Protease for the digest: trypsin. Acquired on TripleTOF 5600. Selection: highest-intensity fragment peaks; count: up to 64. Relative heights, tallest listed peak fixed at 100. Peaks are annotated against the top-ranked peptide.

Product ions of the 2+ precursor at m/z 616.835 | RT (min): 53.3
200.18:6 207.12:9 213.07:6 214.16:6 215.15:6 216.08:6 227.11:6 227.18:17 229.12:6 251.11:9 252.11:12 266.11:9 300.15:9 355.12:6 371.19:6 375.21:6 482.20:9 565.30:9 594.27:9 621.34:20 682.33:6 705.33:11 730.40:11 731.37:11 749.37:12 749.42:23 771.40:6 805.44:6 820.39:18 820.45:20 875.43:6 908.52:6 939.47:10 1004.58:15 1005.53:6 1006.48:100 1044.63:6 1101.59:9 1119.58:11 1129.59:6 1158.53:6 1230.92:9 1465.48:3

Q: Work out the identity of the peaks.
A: 227.18 = b2; 375.21 = y6++; 621.34 = y5; 731.37 = y6-H2O; 820.45 = y7; 1006.48 = y9; 1101.59 = y10-H2O; 1119.58 = y10

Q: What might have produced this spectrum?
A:
1) LLGEAQGFIER, almost certain

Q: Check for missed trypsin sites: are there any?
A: The peptide contains none.

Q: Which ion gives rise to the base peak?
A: For m/z 1006.48, the assignment is y9: the last 9 residues (GEAQGFIER), charge 1+.